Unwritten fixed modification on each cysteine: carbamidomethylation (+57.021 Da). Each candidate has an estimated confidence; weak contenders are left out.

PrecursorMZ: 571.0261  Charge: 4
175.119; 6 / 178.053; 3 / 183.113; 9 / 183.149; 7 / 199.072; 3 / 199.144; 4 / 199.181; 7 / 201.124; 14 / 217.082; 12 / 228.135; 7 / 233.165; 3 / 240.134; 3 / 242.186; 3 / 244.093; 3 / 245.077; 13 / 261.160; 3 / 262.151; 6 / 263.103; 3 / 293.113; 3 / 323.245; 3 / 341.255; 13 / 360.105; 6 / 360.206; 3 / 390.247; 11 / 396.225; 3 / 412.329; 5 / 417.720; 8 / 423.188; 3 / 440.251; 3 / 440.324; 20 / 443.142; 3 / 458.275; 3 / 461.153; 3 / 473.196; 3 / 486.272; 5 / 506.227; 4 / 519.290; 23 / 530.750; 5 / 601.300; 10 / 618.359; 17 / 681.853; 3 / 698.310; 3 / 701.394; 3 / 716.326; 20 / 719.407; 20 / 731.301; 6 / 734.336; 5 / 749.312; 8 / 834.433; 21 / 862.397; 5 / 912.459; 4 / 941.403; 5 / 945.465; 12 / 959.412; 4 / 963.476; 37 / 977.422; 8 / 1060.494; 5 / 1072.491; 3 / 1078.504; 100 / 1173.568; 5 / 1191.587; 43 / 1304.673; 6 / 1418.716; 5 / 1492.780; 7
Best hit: EVKFDDEGGLIDEDTVEKSR
Reliability: 99%
Modifications: none
Precursor error: -0.2 ppm
Matched intensity: 76%
Bonds covered: 13 of 19
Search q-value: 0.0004
Observed mass: 2280.075 Da
Stretches of unproven order: E1-D6
Peak labels:
y1: 175.119
y2: 262.151
y3: 390.247
y4: 519.290
y5: 618.359
y6: 719.407
y6^2: 360.206
y7: 834.433
y7^2: 417.720
y8: 963.476
y9: 1078.504
y10: 1191.587
y11: 1304.673
y13: 1418.716
b6: 734.336
b9: 977.422
y6-H2O: 701.394
y8-H2O: 945.465
y9-H2O: 1060.494
y9-H2O^2: 530.750
y10-H2O: 1173.568
b4-H2O: 486.272
b5-H2O: 601.300
b6-H2O: 716.326
b7-H2O^2: 423.188
b9-H2O: 959.412
b10-H2O: 1072.491
a2: 201.124
int(DT-H2O): 199.072
int(DT): 217.082
int(GGL): 228.135
int(EGG): 244.093
int(DE): 245.077
int(FD): 263.103
int(DDE): 360.105
int(DEDT): 461.153
int(KFDD): 506.227

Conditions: This one is from Caenorhabditis elegans. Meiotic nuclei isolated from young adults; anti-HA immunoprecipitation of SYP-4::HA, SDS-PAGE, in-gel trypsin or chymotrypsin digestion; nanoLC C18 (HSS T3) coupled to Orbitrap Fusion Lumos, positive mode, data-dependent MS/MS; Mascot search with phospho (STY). enzyme=chymotrypsin.